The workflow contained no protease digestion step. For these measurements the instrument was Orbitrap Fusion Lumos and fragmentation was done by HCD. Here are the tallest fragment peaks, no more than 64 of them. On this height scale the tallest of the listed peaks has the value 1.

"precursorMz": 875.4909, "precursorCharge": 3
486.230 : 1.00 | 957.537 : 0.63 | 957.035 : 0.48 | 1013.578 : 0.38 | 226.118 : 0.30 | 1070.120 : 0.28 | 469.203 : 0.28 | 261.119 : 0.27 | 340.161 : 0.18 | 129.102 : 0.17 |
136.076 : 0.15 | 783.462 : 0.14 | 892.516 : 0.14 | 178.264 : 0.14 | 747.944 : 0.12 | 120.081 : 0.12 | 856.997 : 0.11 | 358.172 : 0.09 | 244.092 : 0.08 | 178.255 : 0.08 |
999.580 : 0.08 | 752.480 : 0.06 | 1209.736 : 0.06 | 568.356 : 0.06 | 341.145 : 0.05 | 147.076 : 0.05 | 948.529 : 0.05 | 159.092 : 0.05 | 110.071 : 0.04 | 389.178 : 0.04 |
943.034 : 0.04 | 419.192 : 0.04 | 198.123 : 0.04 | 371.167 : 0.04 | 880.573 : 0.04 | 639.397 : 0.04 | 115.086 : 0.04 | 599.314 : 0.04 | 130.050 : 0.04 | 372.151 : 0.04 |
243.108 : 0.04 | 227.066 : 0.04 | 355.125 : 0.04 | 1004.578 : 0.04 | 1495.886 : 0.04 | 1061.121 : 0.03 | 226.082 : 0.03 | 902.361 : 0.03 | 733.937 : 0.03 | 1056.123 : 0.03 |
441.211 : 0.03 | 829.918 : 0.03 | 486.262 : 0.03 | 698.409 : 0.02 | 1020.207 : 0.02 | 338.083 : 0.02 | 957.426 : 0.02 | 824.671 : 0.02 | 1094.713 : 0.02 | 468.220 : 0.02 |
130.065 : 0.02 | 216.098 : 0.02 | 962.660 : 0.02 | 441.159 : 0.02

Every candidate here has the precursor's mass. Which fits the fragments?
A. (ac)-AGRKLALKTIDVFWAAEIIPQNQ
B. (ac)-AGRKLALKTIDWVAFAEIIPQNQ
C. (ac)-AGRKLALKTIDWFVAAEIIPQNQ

Answer: B
b and y ions with a match: 16 for A, 19 for B and 17 for C.

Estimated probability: 90%
Also possible: AGRK(ac)LALKTIDWVAFAEIIPQNQ (10%)
Peak identities for the first candidate:
imm F: 120.081
y1-NH3: 130.050
y1: 147.076
imm W: 159.092
int. PQ-CO: 198.123
int. PQ: 226.118
y2-H2O: 243.108
y2-NH3: 244.092
y2: 261.119
int. PQN: 340.161
y3-H2O: 371.167
y3-NH3: 372.151
y3: 389.178
int. AFAE: 419.192
y4-H2O: 468.220
y4-NH3: 469.203
y4: 486.230
b5: 568.356
y5: 599.314
b6: 639.397
b12²⁺: 698.409
b13²⁺: 747.944
b7: 752.480
b14²⁺: 783.462
b15²⁺: 856.997
b8: 880.573
b16²⁺: 892.516
b17-NH3²⁺: 948.529
b17²⁺: 957.035
b17²⁺+i: 957.537
b18-H2O²⁺: 1004.578
b18²⁺: 1013.578
b19-H2O²⁺: 1061.121
b19²⁺: 1070.120
b10: 1094.713
b11: 1209.736